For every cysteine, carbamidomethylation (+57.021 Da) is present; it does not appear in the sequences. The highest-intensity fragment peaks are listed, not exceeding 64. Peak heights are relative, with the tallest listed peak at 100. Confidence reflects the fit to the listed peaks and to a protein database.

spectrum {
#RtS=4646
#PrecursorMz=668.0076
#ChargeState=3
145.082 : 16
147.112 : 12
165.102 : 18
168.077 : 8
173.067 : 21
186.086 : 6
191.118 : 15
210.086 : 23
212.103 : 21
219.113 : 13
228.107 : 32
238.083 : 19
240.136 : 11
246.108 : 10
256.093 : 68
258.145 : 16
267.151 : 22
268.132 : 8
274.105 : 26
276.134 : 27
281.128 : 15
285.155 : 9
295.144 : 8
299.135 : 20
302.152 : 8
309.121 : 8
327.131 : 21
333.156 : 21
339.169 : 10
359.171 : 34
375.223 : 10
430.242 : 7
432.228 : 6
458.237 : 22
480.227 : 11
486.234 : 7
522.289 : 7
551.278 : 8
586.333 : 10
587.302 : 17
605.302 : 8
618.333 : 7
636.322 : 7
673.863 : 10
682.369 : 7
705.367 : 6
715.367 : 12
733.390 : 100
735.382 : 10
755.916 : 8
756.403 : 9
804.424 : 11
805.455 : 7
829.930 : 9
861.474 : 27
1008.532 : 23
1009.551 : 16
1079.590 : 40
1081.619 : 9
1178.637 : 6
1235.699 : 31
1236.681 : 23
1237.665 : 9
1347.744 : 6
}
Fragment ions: 147.112 -> y1 +K; 375.223 -> y3 +VE; 522.289 -> y4 +F; 733.390 -> y6 +PN; 861.474 -> y7 +K; 1008.532 -> y8 +F; 1079.590 -> y9 +A; 1178.637 -> y10 +V; 1235.699 -> y11 +G; 618.333 -> y11²⁺; 682.369 -> y12²⁺ +Q; 755.916 -> y13²⁺ +F; 274.105 -> b3 +DGT; 258.145 -> y2-H2O; 715.367 -> y6-H2O; 673.863 -> y12-NH3²⁺; 256.093 -> b3-H2O; 327.131 -> b4-H2O; 246.108 -> a3; 186.086 -> int QG; 191.118 -> int AF-CO; 212.103 -> int PN; 219.113 -> int AF; 276.134 -> int FQ; 285.155 -> int QGV; 295.144 -> int FF; 333.156 -> int FQG; 359.171 -> int PNF; 458.237 -> int PNFV
Shortlist: {"DGTAFFQGVAFKPNFVEK": 0.99}
Precursor mass error: +0.7 ppm; Protein match: Asparagine--tRNA ligase (asnS, Q04JK7); Residues: 40-57; Taxon: Streptococcus pneumoniae; Measured neutral mass: 2001.001 Da; Order not fixed by the main ion series: D1-T3, A4-F5, P13-N14, V16-E17

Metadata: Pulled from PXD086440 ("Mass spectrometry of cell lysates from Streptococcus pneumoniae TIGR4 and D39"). The study's record names Streptococcus pneumoniae TIGR4 and Streptococcus pneumoniae D39. Experimental condition: strain: D39; genotype: wild type; material: cell lysate; extract: size-exclusion fractions 4-5, >10 kDa, SDS-PAGE band. Enzymatic digestion was performed using trypsin. These spectra were measured on Q Exactive HF.